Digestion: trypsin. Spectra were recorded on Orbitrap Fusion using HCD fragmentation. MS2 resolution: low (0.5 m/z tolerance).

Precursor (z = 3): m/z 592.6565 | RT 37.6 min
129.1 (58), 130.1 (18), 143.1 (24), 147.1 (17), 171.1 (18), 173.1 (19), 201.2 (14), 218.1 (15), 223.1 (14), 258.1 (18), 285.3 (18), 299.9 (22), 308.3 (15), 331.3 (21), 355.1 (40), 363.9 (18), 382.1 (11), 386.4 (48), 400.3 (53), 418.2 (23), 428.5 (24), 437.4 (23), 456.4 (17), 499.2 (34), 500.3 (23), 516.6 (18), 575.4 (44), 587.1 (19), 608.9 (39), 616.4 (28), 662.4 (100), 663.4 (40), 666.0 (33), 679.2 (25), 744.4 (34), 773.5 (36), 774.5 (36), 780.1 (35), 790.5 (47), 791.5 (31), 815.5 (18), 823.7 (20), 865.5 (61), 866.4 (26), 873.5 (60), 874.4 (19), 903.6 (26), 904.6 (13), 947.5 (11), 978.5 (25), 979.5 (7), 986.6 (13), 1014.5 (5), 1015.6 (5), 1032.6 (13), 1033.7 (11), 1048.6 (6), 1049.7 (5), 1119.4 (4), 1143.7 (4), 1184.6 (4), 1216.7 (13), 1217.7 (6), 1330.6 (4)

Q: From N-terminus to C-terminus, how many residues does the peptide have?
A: Its length is 16 residues.

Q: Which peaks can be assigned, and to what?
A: 662.4 = y6, 873.5 = b8, 129.1 = y1-H2O, 400.3 = b4-H2O, 790.5 = y7, 575.4 = y5, 663.4 = y6 M+1, 780.1 = b14 2+, 744.4 = b7, 791.5 = y7 M+1, 616.4 = b6, 903.6 = y8, 428.5 = b8-H2O 2+, 437.4 = b8 2+, 418.2 = b4, 331.3 = y3, 587.1 = parent-H2O 3+, 874.4 = b8 M+1, 258.1 = b5 2+, 815.5 = b15 2+ or y15-H2O 2+, 147.1 = y1, 218.1 = y2, 201.2 = y2-NH3, 904.6 = y8 M+1, 1032.6 = y9, 986.6 = b9, 1015.6 = y9-NH3, 1014.5 = y9-H2O, 1143.7 = y10-NH3, 1184.6 = b11-NH3

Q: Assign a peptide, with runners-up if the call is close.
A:
- KTTSPTQELQSPFLAK (confidence 99%)